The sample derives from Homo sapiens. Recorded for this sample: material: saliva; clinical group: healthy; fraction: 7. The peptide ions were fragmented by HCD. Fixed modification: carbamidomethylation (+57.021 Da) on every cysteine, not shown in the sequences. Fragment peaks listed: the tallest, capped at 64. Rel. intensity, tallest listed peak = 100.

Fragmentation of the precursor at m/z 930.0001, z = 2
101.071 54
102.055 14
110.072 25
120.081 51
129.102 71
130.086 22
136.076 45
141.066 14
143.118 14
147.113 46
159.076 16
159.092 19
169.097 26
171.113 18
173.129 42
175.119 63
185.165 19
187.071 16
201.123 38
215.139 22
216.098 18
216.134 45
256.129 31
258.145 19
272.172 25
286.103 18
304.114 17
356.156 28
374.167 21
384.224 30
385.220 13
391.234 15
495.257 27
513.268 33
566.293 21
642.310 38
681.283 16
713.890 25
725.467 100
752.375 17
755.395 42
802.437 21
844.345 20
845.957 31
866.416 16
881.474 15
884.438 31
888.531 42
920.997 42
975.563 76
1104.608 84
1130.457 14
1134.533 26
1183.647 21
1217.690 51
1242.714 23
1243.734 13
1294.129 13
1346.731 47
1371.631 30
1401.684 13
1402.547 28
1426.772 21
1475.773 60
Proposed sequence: PASKEELESYPLGAIVR
Confidence: confident
Molecular formula: C83H135N21O27; Precursor mass error: +1.1 ppm; Matched intensity: 57%; Backbone bonds with an ion: 12 of 16; Measured neutral mass: 1857.986 Da; Order not shown by the fragments: P11-G13, A14-V16
Peak labels: E immonium (102.06), Y immonium (136.08), internal-AS-H2O (141.07), internal-LG-CO (143.12), internal-AS (159.08), b2 (169.10), internal-LG (171.11), y1 (175.12), internal-SK (216.13), b3 (256.13), internal-KE (258.15), b4 (384.22), b5-H2O (495.26), b5 (513.27), b6 (642.31), y7 (725.47), b7 (755.40), y14^2+ (802.44), y15^2+ (845.96), y16^2+ (881.47), b8 (884.44), y8 (888.53), precursor-H2O^2+ (921.00), y9 (975.56), y10 (1104.61), b10 (1134.53), y11 (1217.69), y12 (1346.73), b13 (1401.68), y13 (1475.77)